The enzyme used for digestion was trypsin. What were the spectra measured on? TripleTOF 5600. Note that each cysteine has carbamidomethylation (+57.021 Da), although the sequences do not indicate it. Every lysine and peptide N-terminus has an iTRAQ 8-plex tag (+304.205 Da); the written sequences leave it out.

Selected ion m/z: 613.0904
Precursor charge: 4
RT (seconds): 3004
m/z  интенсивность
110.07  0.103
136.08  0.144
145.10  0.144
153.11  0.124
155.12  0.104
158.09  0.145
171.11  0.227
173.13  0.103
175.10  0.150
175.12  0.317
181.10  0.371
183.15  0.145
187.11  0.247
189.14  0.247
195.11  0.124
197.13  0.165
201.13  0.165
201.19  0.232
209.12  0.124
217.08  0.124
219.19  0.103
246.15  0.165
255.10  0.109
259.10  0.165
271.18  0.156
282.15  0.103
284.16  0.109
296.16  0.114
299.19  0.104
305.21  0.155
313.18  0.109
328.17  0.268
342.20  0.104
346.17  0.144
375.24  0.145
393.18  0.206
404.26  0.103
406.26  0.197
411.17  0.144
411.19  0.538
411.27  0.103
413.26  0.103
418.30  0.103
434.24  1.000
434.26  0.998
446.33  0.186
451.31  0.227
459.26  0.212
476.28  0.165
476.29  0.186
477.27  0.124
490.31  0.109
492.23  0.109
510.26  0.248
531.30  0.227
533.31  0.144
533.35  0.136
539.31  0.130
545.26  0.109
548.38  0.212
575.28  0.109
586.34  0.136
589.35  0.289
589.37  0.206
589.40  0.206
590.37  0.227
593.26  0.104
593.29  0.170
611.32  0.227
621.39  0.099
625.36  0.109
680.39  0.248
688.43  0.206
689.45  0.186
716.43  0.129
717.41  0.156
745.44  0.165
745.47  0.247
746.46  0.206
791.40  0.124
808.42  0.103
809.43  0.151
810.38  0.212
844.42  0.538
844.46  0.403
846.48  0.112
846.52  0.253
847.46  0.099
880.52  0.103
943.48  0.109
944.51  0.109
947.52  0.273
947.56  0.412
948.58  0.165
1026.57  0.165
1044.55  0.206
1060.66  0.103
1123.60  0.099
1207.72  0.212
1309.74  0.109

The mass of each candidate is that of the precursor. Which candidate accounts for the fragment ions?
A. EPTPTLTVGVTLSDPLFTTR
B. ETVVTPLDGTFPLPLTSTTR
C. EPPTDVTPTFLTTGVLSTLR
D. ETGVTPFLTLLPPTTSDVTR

Choice C, EPPTDVTPTFLTTGVLSTLR.

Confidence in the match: 99%
Labelled peaks: 434.26 b1, 411.19 PPTD internal, 844.42 b5, 947.56 y9, 175.12 y1, 846.52 y8, 510.26 PPTDV internal, 745.47 y7, 531.30 b2, 1207.72 y11, 459.26 y4-NH3, 1044.55 b7, 589.37 y5, 688.43 y6, 406.26 a1, 476.28 y4, 271.18 y2-NH3, 158.09 y1-NH3, 1060.66 y10, 1123.60 b8-H2O